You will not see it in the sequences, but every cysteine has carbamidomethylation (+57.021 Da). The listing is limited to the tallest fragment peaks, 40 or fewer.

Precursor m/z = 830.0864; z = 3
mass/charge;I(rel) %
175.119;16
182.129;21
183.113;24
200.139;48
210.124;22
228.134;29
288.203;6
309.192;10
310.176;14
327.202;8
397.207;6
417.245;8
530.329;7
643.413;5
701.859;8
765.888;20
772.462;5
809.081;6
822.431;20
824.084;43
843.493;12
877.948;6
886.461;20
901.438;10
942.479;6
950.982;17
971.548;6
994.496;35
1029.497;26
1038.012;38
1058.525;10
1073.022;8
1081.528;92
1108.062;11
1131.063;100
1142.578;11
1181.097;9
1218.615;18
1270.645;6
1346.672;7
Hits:
1. QVVSSSEQLQS(+27.99)CQAEIIELRR	0.80
Precursor neutral mass: 2487.237 Da
Ion assignments:
| m/z | ion |
|---|---|
| 175.12 | y1 |
| 200.14 | a2 |
| 210.12 | b2-H2O |
| 228.13 | b2 |
| 309.19 | b3-H2O |
| 310.18 | b3-NH3 |
| 327.20 | b3 |
| 397.21 | b4-NH3 |
| 701.86 | y11++ |
| 765.89 | y12++ |
| 822.43 | y13++ |
| 824.08 | precursor-H2O+++ |
| 877.95 | y14-NH3++ |
| 886.46 | y14++ |
| 950.98 | y15++ |
| 994.50 | y16++ |
| 1029.50 | y17-NH3++ |
| 1038.01 | y17++ |
| 1073.02 | y18-NH3++ |
| 1081.53 | y18++ |
| 1131.06 | y19++ |

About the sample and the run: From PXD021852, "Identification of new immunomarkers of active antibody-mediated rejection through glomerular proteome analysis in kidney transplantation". Organism: Homo sapiens. Digestion of the proteins employed trypsin. Instrument | Orbitrap Fusion Lumos.